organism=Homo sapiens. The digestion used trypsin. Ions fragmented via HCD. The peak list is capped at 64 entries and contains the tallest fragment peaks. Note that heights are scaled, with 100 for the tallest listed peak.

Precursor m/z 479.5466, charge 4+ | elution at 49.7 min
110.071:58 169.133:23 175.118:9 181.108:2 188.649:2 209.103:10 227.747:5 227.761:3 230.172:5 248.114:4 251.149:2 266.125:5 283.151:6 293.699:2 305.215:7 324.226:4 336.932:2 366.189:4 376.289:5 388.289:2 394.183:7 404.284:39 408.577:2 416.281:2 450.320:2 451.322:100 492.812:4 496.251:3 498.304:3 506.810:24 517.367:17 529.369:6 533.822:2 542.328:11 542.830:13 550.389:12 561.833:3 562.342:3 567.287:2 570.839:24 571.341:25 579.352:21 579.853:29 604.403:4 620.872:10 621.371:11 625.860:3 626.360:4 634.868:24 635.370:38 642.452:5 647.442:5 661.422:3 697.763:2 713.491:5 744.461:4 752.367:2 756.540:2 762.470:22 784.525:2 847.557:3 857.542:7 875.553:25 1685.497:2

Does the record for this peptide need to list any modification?
Affirmative: a TMTpro tag on the N-terminus and a TMTpro tag on K13.

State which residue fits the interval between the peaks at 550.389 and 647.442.
Between the peaks lies a gap of 97.053, matching proline (P), for which the residue mass is 97.053.

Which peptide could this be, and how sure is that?
* (tmtpro)-VLSGTIHAGQPVK(tmtpro) 0.99

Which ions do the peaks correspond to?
{"110.07": "imm H", "181.11": "int HA-CO", "209.10": "int HA", "251.15": "int IH", "266.13": "int HAG", "305.22": "tag ion", "324.23": "y3++", "376.29": "a1", "394.18": "int HAGQ", "404.28": "b1", "451.32": "y1", "506.81": "b7++", "517.37": "b2", "542.33": "b8++", "542.83": "b8++ isotope", "550.39": "y2", "561.83": "b9-H2O++", "570.84": "b9++", "571.34": "b9++ isotope", "604.40": "b3", "625.86": "b10-H2O++", "626.36": "b10-NH3++", "634.87": "b10++", "647.44": "y3", "661.42": "b4", "744.46": "b5-H2O", "762.47": "b5", "847.56": "a6", "857.54": "b6-H2O", "875.55": "b6"}